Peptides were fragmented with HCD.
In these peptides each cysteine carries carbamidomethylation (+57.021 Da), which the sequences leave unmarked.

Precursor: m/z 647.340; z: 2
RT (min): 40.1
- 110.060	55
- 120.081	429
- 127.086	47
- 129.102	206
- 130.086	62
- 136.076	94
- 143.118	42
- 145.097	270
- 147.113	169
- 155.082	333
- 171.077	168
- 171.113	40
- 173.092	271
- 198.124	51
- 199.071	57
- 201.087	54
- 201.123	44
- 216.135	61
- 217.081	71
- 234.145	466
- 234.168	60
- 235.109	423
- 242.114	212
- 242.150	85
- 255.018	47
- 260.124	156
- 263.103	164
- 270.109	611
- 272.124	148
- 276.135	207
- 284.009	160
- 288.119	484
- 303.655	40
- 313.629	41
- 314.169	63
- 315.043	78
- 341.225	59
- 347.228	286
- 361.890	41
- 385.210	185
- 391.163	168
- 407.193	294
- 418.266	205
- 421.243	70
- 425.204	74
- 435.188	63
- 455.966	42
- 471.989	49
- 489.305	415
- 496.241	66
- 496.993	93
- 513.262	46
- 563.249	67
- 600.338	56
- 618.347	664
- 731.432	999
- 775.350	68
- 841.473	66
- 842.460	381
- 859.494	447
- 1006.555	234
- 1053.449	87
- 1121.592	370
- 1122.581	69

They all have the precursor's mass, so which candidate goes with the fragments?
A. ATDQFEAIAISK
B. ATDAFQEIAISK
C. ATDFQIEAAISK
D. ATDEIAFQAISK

The answer is ATDFQIEAAISK, option C. Matched b and y ion counts: 10 for A, 8 for B, 14 for C and 8 for D.

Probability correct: 99%
Assignments:
- 147.113: y1
- 234.145: y2
- 347.228: y3
- 418.266: y4
- 489.305: y5
- 618.347: y6
- 731.432: y7
- 859.494: y8
- 1006.555: y9
- 1121.592: y10
- 173.092: b2
- 288.119: b3
- 435.188: b4
- 563.249: b5
- 129.102: y1-H2O
- 130.086: y1-NH3
- 216.135: y2-H2O
- 600.338: y6-H2O
- 841.473: y8-H2O
- 842.460: y8-NH3
- 421.243: y8-H2O(2+)
- 155.082: b2-H2O
- 270.109: b3-H2O
- 145.097: a2
- 260.124: a3
- 407.193: a4
- 199.071: int(TD-H2O)
- 201.087: int(EA)
- 201.123: int(IS)
- 217.081: int(TD)
- 235.109: int(DF-CO)
- 242.150: int(QI)
- 263.103: int(DF)
- 272.124: int(EAA)
- 276.135: int(FQ)
- 314.169: int(IEA)
- 385.210: int(IEAA)
- 391.163: int(DFQ)
- 120.081: imm F